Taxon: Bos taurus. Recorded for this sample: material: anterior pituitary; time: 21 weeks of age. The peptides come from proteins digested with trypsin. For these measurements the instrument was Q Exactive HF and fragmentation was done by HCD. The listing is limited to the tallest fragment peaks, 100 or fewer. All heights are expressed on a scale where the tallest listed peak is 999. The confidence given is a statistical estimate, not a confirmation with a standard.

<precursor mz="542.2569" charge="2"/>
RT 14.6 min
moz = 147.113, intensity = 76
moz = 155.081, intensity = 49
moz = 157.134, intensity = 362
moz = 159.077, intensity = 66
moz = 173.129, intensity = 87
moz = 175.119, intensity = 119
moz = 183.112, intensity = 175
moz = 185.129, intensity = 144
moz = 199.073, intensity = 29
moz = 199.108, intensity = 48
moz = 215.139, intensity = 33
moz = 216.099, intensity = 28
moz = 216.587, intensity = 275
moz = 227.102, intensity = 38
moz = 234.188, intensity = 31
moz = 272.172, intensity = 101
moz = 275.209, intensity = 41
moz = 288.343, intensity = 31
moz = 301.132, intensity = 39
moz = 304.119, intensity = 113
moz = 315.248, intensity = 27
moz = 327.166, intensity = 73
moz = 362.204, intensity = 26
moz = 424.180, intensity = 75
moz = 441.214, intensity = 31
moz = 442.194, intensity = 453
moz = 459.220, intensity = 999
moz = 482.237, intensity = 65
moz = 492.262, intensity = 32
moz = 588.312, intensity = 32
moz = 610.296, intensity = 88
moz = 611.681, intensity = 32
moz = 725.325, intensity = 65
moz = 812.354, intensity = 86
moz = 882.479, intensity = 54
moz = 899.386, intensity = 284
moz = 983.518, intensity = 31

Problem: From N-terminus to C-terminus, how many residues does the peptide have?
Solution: The peptide is 10 residues long.

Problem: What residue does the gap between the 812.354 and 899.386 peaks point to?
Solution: The distance between the peaks is 87.032, which fits the residue mass of serine (S), 87.032.

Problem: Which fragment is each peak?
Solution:
* 175.119 = y1
* 482.237 = y4
* 610.296 = y5
* 725.325 = y6
* 812.354 = y7
* 899.386 = y8
* 185.129 = b2
* 157.134 = a2

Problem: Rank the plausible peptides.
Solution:
- ALSSDQGSYR - 99%